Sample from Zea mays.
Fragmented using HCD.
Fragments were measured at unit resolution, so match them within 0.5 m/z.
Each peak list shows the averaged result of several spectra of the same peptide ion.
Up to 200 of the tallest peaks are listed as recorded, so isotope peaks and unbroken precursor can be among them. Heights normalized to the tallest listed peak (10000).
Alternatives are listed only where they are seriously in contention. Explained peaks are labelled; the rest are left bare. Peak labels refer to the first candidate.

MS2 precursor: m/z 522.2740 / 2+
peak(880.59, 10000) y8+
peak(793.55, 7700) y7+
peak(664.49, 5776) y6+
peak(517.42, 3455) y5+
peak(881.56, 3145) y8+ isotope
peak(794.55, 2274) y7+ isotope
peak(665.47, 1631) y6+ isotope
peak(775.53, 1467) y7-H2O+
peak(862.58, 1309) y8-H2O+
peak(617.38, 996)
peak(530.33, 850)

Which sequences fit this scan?
YSEFLSAVK (confidence 99%)

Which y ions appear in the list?
y5, y6, y7 and y8.

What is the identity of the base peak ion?
The peak at m/z 880.59 is the ion y8+, which here means the last 8 residues (SEFLSAVK), charge 1+.

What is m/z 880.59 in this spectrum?
Assignment for m/z 880.59: y8+, i.e. the last 8 residues (SEFLSAVK), charge 1+.